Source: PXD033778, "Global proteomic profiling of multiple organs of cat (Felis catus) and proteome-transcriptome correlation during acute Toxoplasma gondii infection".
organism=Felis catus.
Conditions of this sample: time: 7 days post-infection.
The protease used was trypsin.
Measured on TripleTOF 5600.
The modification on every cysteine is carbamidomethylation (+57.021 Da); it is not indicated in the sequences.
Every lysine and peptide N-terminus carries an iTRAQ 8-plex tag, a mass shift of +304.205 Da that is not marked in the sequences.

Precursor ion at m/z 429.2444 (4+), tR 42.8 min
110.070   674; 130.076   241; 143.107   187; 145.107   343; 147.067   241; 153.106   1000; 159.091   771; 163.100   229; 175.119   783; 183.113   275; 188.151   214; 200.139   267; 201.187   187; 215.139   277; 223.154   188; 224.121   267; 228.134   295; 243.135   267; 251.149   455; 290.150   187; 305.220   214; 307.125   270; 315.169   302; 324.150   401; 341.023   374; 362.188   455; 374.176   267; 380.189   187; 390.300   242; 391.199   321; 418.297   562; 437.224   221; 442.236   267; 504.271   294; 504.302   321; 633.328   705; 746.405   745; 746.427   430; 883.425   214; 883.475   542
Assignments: 110.070 -> immonium H, 159.091 -> immonium W, 175.119 -> y1, 200.139 -> int NL-28, 215.139 -> int IT, 223.154 -> int HL-28, 228.134 -> int NL, 243.135 -> int LE, 251.149 -> int HL, 290.150 -> y2, 390.300 -> a1, 391.199 -> y3, 418.297 -> b1, 442.236 -> y7^2, 504.271 -> y4, 633.328 -> y5, 746.405 -> y6, 883.475 -> y7
ID: INLWHLEITDR, 0.99
Formula: C71[13C]7H124N21[15N]O21
Theoretical neutral mass: 1712.9517 Da
Bonds covered: 8 of 10
From protein: Serine/threonine-protein phosphatase 2A 55 kDa regulatory subunit B (PPP2R2D, A0ABI7ZTM5)
Protein positions: 334-344
Species: Felis catus
Neutral mass: 1712.948 Da
Order not shown by the fragments: N2-W4